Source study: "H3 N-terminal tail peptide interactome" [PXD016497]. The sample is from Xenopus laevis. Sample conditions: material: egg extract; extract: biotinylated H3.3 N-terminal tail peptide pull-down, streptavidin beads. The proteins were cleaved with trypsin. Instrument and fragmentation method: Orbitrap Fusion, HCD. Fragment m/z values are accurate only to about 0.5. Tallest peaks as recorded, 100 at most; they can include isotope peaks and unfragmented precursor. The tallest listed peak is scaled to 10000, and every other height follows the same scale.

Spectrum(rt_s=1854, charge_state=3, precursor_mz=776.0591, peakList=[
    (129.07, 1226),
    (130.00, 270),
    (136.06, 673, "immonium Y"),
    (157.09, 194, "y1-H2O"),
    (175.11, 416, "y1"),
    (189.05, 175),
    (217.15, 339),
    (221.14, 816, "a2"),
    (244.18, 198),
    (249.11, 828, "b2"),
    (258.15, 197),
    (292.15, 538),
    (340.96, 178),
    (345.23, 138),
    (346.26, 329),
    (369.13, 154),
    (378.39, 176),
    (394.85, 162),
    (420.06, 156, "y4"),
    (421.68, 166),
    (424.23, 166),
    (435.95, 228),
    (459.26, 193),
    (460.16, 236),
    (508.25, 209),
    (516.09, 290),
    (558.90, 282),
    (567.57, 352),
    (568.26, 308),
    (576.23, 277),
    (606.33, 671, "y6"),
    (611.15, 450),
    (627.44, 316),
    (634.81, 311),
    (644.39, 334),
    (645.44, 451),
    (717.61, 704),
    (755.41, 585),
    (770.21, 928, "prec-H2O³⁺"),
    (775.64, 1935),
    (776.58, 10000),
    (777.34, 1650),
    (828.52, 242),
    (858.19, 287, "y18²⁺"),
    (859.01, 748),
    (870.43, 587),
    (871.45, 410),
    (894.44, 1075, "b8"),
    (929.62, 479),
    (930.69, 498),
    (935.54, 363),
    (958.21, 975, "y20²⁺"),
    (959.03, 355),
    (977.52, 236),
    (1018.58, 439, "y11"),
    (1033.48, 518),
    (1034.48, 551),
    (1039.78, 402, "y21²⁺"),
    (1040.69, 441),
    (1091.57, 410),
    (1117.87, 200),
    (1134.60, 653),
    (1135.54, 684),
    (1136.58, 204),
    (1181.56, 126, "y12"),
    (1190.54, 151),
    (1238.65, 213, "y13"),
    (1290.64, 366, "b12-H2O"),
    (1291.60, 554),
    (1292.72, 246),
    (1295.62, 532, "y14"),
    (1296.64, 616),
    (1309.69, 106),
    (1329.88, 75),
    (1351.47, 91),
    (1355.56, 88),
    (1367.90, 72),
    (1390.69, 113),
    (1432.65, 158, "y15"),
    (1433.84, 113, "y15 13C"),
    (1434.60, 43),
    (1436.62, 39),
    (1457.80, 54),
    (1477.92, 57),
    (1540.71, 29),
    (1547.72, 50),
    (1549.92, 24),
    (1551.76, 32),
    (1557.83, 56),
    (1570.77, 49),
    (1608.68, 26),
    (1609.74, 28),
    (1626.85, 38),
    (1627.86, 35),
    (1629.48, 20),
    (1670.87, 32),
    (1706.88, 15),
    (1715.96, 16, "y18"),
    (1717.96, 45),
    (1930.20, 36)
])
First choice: TFYKAPSVHGGYGGQGISVSSAR
Estimated probability: 99%
Modifications: none | Error: +2.3 ppm | Bond coverage: 11 of 22 | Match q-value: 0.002 | Measured neutral mass: 2325.155 Da | Stretches of unproven order: T1-F2, K4-A5, P6-V8, G13-I17, S18-V19, S20-A22